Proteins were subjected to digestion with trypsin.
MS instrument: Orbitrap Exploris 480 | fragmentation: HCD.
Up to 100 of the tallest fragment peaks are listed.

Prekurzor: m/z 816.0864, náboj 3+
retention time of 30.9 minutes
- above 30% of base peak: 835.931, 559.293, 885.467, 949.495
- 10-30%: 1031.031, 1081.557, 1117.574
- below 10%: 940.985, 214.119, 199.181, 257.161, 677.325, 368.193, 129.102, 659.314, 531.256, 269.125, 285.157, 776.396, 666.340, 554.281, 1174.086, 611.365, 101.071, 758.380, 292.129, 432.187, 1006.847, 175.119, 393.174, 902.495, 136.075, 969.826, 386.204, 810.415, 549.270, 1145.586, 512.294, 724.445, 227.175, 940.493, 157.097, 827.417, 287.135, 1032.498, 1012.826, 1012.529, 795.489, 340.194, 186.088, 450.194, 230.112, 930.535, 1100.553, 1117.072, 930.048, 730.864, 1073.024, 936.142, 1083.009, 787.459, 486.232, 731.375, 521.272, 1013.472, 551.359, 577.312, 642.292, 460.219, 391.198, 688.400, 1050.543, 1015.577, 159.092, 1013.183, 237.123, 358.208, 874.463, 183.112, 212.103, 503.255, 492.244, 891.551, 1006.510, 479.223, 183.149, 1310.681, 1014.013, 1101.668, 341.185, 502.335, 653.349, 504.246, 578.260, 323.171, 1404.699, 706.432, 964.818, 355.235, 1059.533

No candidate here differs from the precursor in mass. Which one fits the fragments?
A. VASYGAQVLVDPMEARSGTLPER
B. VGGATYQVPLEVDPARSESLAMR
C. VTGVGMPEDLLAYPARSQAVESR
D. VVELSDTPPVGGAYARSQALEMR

B fits best. Matched fragment ions of the b and y series: 8 for A, 21 for B, 5 for C and 3 for D.

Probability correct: 99%
Assignments: y1 +R at 175.12; y5 at 577.31; y8 +RSE at 949.50; y10 +PA at 1117.57; y10++ at 559.29; y12++ +VD at 666.34; y13++ +E at 730.86; y15++ +PL at 835.93; y16++ +V at 885.47; y18++ +YQ at 1031.03; y19++ +T at 1081.56; y20++ +A at 1117.07; y21++ +G at 1145.59; y22++ +G at 1174.09; b2 +VG at 157.10; b3 +G at 214.12; b4 +A at 285.16; b5 +T at 386.20; b6 +Y at 549.27; b7 +Q at 677.33; b8 +V at 776.40; y10-NH3 at 1100.55; y17-H2O++ at 940.49; y17-NH3++ at 940.99; y19-NH3++ at 1073.02; b5-H2O at 368.19; b6-H2O at 531.26; b7-H2O at 659.31; b8-H2O at 758.38; a2 at 129.10; a4 at 257.16; a5 at 358.21; a6 at 521.27; parent-NH3+++ at 810.42; internal-GGA at 186.09; internal-GAT-H2O at 212.10; internal-GAT at 230.11; internal-GGAT at 287.14; internal-YQ at 292.13; internal-YQV at 391.20; internal-TYQ at 393.17; internal-RSES at 460.22; internal-TYQV at 492.24; internal-PLEVD at 554.28; immonium Q at 101.07; immonium Y at 136.08